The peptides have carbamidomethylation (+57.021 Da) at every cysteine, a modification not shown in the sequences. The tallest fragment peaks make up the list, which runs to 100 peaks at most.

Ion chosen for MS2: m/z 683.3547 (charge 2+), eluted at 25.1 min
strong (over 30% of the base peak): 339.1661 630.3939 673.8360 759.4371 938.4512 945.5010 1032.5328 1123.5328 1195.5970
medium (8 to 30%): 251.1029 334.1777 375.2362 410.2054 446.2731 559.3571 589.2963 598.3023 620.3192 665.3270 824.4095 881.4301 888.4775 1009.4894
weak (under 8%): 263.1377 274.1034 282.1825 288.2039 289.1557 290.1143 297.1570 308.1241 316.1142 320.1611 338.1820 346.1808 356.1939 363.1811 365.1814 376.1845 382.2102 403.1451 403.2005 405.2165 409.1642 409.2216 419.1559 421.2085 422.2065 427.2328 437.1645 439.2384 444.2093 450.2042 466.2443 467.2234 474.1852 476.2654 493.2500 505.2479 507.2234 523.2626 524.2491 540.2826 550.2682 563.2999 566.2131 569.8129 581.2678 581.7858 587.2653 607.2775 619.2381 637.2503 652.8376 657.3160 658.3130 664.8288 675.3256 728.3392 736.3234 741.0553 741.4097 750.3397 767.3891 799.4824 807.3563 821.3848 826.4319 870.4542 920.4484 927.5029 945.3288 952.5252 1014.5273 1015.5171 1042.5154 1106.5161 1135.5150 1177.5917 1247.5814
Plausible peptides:
1. AVYSGEEALASLR	0.99
Mods: none; Chemical formula: C59H96N16O21; Precursor error: +0.9 ppm; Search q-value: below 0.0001; From protein: Response regulator (MXAN_0460, Q1DF43); Protein positions: 156-168; Taxon: Myxococcus xanthus
Peak assignments: 251.1029 internal YS, 263.1377 internal VY, 274.1034 internal SGE, 288.2039 y_2, 290.1143 internal YSG-H2O, 308.1241 internal YSG, 316.1142 internal GEE, 334.1777 b_3, 375.2362 y_3, 403.1451 internal SGEE, 403.2005 b_4-H2O, 421.2085 b_4, 437.1645 internal YSGE, 446.2731 y_4, 559.3571 y_5, 589.2963 y_11-H2O^2, 598.3023 y_11^2, 607.2775 b_6, 630.3939 y_6, 736.3234 b_7, 759.4371 y_7, 807.3563 b_8, 888.4775 y_8, 945.5010 y_9, 1014.5273 y_10-H2O, 1032.5328 y_10, 1177.5917 y_11-H2O, 1195.5970 y_11

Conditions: Taxonomy: Myxococcus xanthus DK 1622. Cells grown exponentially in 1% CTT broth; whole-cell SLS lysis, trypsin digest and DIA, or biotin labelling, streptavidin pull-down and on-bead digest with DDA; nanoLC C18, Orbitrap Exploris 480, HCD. Sample details: strain: DK1622 background; material: cells. The digesting enzyme was trypsin. MS/MS on Orbitrap Exploris 480, fragmentation by HCD.